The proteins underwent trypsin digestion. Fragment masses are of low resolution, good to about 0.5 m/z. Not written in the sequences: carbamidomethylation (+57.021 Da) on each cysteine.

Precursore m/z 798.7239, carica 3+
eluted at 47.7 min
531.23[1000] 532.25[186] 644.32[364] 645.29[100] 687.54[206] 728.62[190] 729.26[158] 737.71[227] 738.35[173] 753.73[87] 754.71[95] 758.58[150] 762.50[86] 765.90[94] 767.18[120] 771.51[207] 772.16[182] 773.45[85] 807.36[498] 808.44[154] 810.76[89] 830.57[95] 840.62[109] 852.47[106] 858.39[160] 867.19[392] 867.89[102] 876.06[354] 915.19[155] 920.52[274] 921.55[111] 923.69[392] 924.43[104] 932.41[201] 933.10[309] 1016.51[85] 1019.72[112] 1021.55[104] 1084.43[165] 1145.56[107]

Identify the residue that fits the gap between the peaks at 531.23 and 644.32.
The separation is 113.09, consistent with leucine or isoleucine (L/I) at residue mass 113.08.

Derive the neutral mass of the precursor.
2393.150 Da, where the mass equals 3 times (m/z − 1.00728).

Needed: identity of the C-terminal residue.
Lysine, written K.

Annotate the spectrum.
m/z 531.23: y5
m/z 644.32: y6 +I
m/z 807.36: y7 +Y
m/z 920.52: y8 +I
m/z 1021.55: y9 +T
m/z 754.71: y14++
m/z 867.89: y17++ +LGG
m/z 773.45: b6
m/z 830.57: b7 +G
m/z 1016.51: b9 +GE
m/z 1145.56: b10 +E
m/z 687.54: b13++ +GGN
m/z 737.71: b14++ +T
m/z 876.06: b16++ +IY
m/z 923.69: b17-H2O++
m/z 932.41: b17++ or y18-H2O++
m/z 532.25: y5 isotope
m/z 645.29: y6 isotope
m/z 808.44: y7 isotope
m/z 921.55: y8 isotope

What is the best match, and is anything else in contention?
IRNEM[Oxidation]LGGEEGGNTIYIPTGEK
Probability correct: 99%

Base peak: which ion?
For m/z 531.23, the assignment is y5: the last 5 residues (PTGEK), charge 1+.

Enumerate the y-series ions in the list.
y5, y6, y7, y8, y9, y14 and y17.